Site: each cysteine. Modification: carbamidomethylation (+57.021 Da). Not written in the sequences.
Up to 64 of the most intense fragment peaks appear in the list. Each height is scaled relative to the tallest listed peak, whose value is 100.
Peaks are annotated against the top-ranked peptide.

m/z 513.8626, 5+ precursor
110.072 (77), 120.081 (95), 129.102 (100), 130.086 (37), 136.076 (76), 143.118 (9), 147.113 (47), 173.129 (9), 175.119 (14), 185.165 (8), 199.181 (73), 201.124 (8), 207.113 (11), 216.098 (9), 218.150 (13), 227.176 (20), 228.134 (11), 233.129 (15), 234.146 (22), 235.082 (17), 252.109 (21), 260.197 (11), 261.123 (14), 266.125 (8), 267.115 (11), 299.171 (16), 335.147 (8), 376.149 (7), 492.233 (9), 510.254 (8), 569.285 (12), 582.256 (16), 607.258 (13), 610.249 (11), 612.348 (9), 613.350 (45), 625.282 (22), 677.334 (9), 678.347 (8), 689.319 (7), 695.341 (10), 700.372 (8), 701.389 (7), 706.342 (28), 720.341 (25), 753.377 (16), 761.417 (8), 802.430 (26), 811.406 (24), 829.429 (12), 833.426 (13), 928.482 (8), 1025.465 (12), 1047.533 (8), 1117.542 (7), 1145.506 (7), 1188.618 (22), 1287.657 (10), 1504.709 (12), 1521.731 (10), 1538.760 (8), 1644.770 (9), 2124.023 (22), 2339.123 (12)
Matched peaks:
110.072 → imm H
129.102 → y1-H2O
130.086 → y1-NH3
136.076 → imm Y
147.113 → y1
199.181 → a2
201.124 → y2-NH3
218.150 → y2
227.176 → b2
510.254 → y4
625.282 → y5
753.377 → y6
1117.542 → y18-H2O++
1145.506 → y9
1644.770 → y13
2124.023 → y17
2339.123 → y19
Proposed peptide: LLSQHQTIKEEIDNYKDEYAK
P(correct): 0.90
Modified residues: none | Molecular formula: C113H177N29O39 | Precursor error: +0.3 ppm | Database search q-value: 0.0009 | Measured neutral mass: 2564.277 Da

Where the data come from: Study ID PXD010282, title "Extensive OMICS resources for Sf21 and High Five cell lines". The study's record names Spodoptera frugiperda and Trichoplusia ni. The sample: strain: Sf21; material: cells; extract: tryptic peptides, high pH reversed-phase prefractionated; method: MaxQuant Andromeda peak list, HCD FTMS. Peptides were generated by digestion with trypsin. Fragment m/z values are singly charged equivalents where a charge could be assigned, and as recorded otherwise.